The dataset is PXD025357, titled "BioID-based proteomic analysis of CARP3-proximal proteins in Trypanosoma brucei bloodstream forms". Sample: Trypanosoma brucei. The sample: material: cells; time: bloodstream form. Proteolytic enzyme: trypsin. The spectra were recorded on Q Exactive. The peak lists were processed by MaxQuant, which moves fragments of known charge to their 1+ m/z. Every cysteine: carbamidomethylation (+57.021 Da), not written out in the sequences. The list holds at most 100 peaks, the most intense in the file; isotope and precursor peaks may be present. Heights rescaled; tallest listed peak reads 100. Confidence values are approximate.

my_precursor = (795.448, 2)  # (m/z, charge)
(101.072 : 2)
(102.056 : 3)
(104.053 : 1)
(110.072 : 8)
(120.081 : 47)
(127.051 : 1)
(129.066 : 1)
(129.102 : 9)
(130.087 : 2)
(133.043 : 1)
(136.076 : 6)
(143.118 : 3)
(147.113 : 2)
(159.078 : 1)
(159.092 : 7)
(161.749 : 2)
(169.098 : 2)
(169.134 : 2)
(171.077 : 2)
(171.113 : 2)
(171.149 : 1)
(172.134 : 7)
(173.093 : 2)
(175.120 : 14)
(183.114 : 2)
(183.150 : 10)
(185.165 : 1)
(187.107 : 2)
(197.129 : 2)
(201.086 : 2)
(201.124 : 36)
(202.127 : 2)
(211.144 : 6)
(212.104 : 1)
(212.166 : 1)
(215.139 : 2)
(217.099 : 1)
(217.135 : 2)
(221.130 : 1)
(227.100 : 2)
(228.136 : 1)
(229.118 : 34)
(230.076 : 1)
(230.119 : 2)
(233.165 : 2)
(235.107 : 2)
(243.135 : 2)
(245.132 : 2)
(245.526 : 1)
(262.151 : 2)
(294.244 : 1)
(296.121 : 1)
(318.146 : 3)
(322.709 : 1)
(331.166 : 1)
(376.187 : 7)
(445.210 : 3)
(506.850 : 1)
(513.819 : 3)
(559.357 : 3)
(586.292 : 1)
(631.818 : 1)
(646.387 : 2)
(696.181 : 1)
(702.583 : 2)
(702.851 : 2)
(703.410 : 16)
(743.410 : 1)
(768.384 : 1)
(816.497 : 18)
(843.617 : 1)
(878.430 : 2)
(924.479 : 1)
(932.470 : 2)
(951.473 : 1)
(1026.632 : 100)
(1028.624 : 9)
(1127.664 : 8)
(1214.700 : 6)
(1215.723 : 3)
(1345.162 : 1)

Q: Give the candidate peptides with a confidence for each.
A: DIFSTPILGSLLASR 0.99

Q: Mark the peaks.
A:
m/z 120.081: immonium F
m/z 143.118: int(LG-CO)
m/z 159.078: int(AS)
m/z 171.113: int(LG)
m/z 175.120: y(1)
m/z 183.150: int(PI-CO)
m/z 201.124: a(2)
m/z 202.127: a(2) isotope
m/z 211.144: int(PI)
m/z 217.099: int(FS-H2O)
m/z 229.118: b(2)
m/z 235.107: int(FS)
m/z 262.151: y(2)
m/z 376.187: b(3)
m/z 445.210: b(4)-H2O
m/z 513.819: y(10) 2+
m/z 559.357: y(5)
m/z 646.387: y(6)
m/z 703.410: y(7)
m/z 816.497: y(8)
m/z 1026.632: y(10)
m/z 1214.700: y(12)

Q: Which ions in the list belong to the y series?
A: y1, y2, y5, y6, y7, y8, y10 and y12.

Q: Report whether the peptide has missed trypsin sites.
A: Zero.

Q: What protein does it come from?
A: Proteasome alpha 7 subunit (Tb03.27F10.710, D6XCY8), residues 99 to 113.